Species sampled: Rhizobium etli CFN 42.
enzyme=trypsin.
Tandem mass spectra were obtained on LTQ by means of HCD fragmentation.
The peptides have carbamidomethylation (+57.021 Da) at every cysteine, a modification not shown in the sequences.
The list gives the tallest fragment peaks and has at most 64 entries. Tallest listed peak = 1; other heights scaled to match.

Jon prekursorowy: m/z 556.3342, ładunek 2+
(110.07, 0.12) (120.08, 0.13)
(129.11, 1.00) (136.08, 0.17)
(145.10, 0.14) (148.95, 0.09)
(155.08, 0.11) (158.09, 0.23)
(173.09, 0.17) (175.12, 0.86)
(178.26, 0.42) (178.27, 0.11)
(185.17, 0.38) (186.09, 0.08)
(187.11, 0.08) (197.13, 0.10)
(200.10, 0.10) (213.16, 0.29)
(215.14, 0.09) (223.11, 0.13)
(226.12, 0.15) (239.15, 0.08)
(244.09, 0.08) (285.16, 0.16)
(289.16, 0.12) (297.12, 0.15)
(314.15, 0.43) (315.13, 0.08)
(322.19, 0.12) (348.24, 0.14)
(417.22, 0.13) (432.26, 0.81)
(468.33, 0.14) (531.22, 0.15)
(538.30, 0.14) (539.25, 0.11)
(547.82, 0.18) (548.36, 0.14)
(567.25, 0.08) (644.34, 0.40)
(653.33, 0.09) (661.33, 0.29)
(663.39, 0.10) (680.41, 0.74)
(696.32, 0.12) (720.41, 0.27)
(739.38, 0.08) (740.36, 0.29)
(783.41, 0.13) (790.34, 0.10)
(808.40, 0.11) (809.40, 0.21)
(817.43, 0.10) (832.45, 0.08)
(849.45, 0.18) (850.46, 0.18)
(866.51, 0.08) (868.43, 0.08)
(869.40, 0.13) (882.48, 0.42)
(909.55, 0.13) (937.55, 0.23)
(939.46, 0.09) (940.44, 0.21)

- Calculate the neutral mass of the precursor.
  Using (m/z − 1.00728) × 2, the mass is 1110.654 Da.

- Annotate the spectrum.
  * 158.09 = y1-NH3
* 175.12 = y1
* 185.17 = a2
* 213.16 = b2
* 432.26 = y4
* 468.33 = b4
* 547.82 = precursor-NH3²⁺
* 548.36 = b5-NH3
* 644.34 = y6
* 663.39 = b6-NH3
* 680.41 = b6
* 783.41 = y7-NH3
* 866.51 = b8
* 882.48 = y8-NH3
* 909.55 = a9
* 937.55 = b9

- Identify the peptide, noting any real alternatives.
  IVVRPDVSAR
How sure: very strong